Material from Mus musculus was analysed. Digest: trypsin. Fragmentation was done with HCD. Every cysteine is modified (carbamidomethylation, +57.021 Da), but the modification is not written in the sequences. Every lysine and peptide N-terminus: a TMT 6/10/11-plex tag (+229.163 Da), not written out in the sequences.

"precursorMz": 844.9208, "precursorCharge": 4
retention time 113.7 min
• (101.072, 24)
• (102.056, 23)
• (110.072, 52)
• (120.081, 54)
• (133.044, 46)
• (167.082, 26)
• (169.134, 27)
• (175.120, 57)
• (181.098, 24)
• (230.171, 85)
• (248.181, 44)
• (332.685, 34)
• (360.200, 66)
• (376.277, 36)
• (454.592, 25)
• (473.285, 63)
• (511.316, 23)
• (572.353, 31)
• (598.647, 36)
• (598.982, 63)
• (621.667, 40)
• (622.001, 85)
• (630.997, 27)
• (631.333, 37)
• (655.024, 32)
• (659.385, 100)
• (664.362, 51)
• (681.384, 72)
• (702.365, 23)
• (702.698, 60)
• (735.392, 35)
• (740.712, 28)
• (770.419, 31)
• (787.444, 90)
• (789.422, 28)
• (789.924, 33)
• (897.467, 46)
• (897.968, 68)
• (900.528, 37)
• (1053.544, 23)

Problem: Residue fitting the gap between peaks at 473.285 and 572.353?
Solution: Gap of 99.068 observed, consistent with residue mass 99.068 for valine (V).

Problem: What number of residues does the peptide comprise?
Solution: Number of residues: 24.

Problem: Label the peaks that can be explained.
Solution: y1 +R (175.120), y3 +GQ (360.200), y4 +L (473.285), y5 +V (572.353), y6 +S (659.385), y7 +Q (787.444), y8 +L (900.528), b3 +RYD (664.362), b3++ (332.685), b4++ +K (511.316), b7++ +PQD (681.384), b7+++ (454.592), b9++ +SE (789.422), y7-NH3 (770.419), b11-H3PO4++ (897.467), immonium Q (101.072), immonium E (102.056), immonium F (120.081), immonium C(cam) (133.044), whole tag (230.171), b9++ isotope (789.924), b11-H3PO4++ isotope (897.968)

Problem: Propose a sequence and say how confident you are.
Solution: RYDKPQDSEFS[Phospho]PVDNCLQSVLGQR
Match confidence: 98%

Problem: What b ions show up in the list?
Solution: b3, b4, b7 and b9.

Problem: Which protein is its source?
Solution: Striatin-interacting proteins 2 (Strip2, Q8C9H6), residues 788 to 811.

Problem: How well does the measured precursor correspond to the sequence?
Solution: The mass error is +6.4 ppm, as the calculated m/z is 844.9154.